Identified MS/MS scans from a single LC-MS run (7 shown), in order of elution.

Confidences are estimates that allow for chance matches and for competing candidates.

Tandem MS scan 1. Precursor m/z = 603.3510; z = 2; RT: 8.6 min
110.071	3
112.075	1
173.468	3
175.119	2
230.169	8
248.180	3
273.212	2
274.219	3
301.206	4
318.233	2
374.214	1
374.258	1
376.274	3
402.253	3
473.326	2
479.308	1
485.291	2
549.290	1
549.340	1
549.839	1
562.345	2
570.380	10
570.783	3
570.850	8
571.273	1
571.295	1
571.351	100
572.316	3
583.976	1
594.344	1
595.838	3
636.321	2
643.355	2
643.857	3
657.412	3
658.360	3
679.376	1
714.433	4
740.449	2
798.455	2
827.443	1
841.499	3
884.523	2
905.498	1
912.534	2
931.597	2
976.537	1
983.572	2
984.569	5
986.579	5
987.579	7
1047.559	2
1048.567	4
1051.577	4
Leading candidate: (+229.16)-ATM(+15.99)SPPK(+229.16)
Confidence: 90%
Calculated monoisotopic mass: 1204.6891 Da
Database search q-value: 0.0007
Annotated peaks:
mz,ion
230.169,whole tag
273.212,a1+
301.206,b1+
374.258,a2+
376.274,y1+
402.253,b2+
473.326,y2+
485.291,b3-CH4SO+
549.290,b3+
570.380,y3+
571.351,prec-CH4SO++
594.344,prec-H2O++
636.321,b4+
657.412,y4+
740.449,y5-CH4SO+
841.499,y6-CH4SO+
905.498,y6+

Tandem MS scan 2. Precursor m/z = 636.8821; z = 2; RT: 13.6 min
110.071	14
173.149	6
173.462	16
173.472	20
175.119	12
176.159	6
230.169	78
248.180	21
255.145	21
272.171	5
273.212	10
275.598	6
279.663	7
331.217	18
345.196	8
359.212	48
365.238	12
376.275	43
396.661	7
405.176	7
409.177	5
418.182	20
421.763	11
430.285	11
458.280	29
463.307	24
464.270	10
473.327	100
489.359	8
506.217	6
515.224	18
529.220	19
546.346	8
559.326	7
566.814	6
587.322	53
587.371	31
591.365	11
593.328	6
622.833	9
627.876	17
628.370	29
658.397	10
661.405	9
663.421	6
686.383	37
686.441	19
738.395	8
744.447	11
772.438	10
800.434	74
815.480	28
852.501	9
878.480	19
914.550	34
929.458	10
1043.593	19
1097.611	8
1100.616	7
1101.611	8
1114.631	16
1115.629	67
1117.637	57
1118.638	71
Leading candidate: (+229.16)-EVEVNPK(+229.16)
Confidence: 99%
Calculated monoisotopic mass: 1271.7491 Da
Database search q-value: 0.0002
Annotated peaks:
mz,ion
230.169,whole tag
331.217,a1+
359.212,b1+
376.275,y1+
430.285,a2+
458.280,b2+
473.327,y2+
559.326,a3+
587.322,b3+
587.371,y3+
627.876,prec-H2O++
628.370,prec-NH3++
686.441,y4+
772.438,a5+
800.434,b5+
815.480,y5+
914.550,y6+

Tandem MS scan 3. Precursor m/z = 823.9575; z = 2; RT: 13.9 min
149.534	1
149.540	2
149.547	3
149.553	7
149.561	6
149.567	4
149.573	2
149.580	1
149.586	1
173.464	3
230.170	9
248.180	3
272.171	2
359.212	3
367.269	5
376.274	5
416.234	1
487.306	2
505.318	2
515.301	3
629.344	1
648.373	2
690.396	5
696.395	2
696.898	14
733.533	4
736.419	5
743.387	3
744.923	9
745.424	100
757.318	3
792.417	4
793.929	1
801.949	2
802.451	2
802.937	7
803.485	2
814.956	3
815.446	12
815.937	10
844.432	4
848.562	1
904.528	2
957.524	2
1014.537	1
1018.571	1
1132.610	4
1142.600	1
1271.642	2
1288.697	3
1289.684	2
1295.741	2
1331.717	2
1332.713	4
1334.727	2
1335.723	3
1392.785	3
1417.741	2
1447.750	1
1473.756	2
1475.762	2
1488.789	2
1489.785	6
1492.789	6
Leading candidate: (+229.16)-EGVNNTLGQEK(+229.16)
Confidence: 99%
Calculated monoisotopic mass: 1645.9041 Da
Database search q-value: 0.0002
Annotated peaks:
mz,ion
230.170,whole tag
359.212,b1+
376.274,y1+
416.234,b2+
487.306,a3+
505.318,y2+
515.301,b3+
629.344,b4+
690.396,y4+
743.387,b5+
803.485,y5+
814.956,prec-H2O++
815.446,prec-NH3++
844.432,b6+
904.528,y6+
957.524,b7+
1014.537,b8+
1018.571,y7+
1132.610,y8+
1142.600,b9+
1271.642,b10+
1288.697,y10+

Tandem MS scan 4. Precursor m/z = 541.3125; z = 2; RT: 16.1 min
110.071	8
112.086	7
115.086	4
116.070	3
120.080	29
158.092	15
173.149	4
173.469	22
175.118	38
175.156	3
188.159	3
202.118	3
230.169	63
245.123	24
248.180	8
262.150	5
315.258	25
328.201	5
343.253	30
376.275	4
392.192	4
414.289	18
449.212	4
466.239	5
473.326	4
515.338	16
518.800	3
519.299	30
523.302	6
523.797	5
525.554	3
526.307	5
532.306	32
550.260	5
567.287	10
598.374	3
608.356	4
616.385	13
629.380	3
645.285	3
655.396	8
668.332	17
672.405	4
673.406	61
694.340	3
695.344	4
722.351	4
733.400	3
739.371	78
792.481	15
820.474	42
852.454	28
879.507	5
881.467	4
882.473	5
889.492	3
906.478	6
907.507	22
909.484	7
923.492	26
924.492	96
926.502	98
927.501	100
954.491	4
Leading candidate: (+229.16)-IATTGFSR
Confidence: 99%
Calculated monoisotopic mass: 1080.6130 Da
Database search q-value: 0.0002
Annotated peaks:
mz,ion
112.086,imm(R-NH3)
120.080,imm(F)
158.092,y1-NH3+
175.118,y1+
230.169,whole tag
245.123,y2-NH3+
262.150,y2+
315.258,a1+
343.253,b1+
392.192,y3-NH3+
414.289,b2+
449.212,y4-NH3+
466.239,y4+
515.338,b3+
532.306,prec-H2O++
550.260,y5-NH3+
567.287,y5+
598.374,b4-H2O+
616.385,b4+
655.396,b5-H2O+
668.332,y6+
673.406,b5+
722.351,y7-NH3+
739.371,y7+
792.481,a6+
820.474,b6+
879.507,a7+
889.492,b7-H2O+
907.507,b7+

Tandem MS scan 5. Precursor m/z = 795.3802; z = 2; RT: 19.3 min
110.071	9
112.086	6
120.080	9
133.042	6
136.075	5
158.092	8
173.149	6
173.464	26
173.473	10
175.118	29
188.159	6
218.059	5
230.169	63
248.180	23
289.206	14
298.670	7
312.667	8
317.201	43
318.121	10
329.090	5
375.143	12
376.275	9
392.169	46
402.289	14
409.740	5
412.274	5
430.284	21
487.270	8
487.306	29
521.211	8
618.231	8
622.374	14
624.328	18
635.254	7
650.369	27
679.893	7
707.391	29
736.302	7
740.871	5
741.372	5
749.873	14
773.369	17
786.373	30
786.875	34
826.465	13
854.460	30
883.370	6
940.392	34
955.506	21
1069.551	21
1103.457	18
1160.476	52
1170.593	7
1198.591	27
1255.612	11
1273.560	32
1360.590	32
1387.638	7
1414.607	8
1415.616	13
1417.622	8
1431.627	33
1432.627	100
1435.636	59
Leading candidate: (+229.16)-SLGYGFTNEGC(+57.02)R
Confidence: 99%
Calculated monoisotopic mass: 1588.7507 Da
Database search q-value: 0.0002
Annotated peaks:
mz,ion
112.086,imm(R-NH3)
120.080,imm(F)
133.042,imm(C(cam))
136.075,imm(Y)
158.092,y1-NH3+
175.118,y1+
218.059,int GC(+57.02)
230.169,whole tag
289.206,a1+
317.201,b1+
318.121,y2-NH3+
375.143,y3-NH3+
392.169,y3+
402.289,a2+
412.274,b2-H2O+
430.284,b2+
487.306,b3+
521.211,y4+
618.231,y5-NH3+
622.374,a4+
635.254,y5+
650.369,b4+
707.391,b5+
736.302,y6+
786.373,prec-H2O++
786.875,prec-NH3++
826.465,a6+
854.460,b6+
883.370,y7+
940.392,y8+
955.506,b7+
1069.551,b8+
1103.457,y9+
1160.476,y10+
1170.593,a9+
1198.591,b9+
1255.612,b10+
1273.560,y11+

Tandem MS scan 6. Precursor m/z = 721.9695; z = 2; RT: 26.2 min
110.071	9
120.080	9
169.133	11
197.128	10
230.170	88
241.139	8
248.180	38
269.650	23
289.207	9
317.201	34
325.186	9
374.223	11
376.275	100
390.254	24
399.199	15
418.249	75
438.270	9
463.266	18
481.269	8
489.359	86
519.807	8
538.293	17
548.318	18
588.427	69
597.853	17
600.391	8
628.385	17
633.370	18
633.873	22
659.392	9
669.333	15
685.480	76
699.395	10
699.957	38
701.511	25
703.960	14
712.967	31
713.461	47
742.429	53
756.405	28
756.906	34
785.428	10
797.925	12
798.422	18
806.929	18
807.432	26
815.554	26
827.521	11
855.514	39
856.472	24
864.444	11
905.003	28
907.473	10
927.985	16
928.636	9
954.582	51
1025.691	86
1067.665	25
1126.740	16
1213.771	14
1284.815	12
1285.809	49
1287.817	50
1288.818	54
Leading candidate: (+229.16)-STPLNIVIK(+229.16)
Confidence: 99%
Calculated monoisotopic mass: 1441.9274 Da
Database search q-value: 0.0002
Annotated peaks:
mz,ion
230.170,whole tag
289.207,a1+
317.201,b1+
325.186,int PLN
376.275,y1+
390.254,a2+
418.249,b2+
438.270,int PLNI
489.359,y2+
588.427,y3+
600.391,a4+
628.385,b4+
701.511,y4+
712.967,prec-H2O++
713.461,prec-NH3++
742.429,b5+
815.554,y5+
827.521,a6+
855.514,b6+
928.636,y6+
954.582,b7+
1025.691,y7+
1067.665,b8+
1126.740,y8+

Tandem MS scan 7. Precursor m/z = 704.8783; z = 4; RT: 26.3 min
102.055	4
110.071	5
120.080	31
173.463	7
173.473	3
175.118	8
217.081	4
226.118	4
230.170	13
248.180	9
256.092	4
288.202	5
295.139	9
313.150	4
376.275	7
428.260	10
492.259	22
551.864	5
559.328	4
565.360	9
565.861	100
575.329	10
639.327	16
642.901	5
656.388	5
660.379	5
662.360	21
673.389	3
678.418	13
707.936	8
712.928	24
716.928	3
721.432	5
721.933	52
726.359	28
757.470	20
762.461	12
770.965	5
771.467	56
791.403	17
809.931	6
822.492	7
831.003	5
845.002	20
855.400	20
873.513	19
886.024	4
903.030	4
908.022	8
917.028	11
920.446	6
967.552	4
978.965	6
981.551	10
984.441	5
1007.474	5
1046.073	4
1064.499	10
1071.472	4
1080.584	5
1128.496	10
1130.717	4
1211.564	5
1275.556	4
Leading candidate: (+229.16)-ETVTLK(+229.16)PGASVFGSEESFGM(+15.99)IR
Confidence: 99%
Calculated monoisotopic mass: 2815.4832 Da
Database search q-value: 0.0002
Annotated peaks:
mz,ion
102.055,imm(E)
120.080,imm(F)
175.118,y1+
217.081,int SE
226.118,int PGA
230.170,whole tag
288.202,y2+
313.150,int PGAS
428.260,y4-CH4SO+
492.259,y4+
559.328,b3+
565.861,b6++
575.329,y5-CH4SO+
639.327,y5+
642.901,b8++
660.379,b4+
662.360,y6-CH4SO+
678.418,b9++
712.928,b10-H2O++
721.933,b10++
726.359,y6+
762.461,b11-H2O++
771.467,b11++
791.403,y7-CH4SO+
845.002,b12++
855.400,y7+
873.513,b13++
908.022,b14-H2O++
917.028,b14++
920.446,y8-CH4SO+
981.551,b15++
984.441,y8+
1007.474,y9-CH4SO+
1046.073,b16++
1064.499,y10-CH4SO+
1071.472,y9+
1080.584,b17-H2O++
1128.496,y10+
1130.717,b6+
1211.564,y11-CH4SO+
1275.556,y11+

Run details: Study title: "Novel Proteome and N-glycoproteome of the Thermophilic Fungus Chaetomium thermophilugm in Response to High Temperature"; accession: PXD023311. The sample analysed here came from Thermochaetoides thermophila. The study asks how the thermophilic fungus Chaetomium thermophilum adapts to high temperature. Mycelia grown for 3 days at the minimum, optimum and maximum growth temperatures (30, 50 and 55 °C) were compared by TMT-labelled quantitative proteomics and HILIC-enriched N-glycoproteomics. Recorded for this sample: strain: CGMCC 3.17990; material: mycelium; medium: CCM medium; time: 3 days growth; temperature: 30, 50 and 55 °C mixed in one TMT set; fraction: 9. Protease used: trypsin. Instrument and fragmentation method: Q Exactive Plus, HCD.